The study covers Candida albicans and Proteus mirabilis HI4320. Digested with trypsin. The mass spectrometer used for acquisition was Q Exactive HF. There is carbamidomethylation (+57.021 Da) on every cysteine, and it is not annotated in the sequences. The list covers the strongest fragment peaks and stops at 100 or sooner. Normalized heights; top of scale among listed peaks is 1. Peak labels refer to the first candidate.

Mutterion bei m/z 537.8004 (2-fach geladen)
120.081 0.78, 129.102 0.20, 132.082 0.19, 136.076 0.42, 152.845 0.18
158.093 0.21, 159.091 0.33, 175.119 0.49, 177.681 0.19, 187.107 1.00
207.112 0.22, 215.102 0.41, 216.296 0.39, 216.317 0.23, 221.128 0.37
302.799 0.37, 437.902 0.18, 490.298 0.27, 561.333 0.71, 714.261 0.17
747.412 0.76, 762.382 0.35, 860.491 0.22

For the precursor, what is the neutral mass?
Neutral mass = 2 × (m/z − 1.00728) = 1073.586 Da.

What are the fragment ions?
{"y1 +R": 175.119, "y4 +ITT": 490.298, "y5 +A": 561.333, "y6 +W": 747.412, "y7 +I": 860.491, "b2 +DV": 215.102, "y1-NH3": 158.093, "a2": 187.107, "immonium W": 159.091}

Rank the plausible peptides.
DVIWAITTR - 99%

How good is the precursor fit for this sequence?
The theoretical m/z is 537.8007, which gives an error of -0.6 ppm.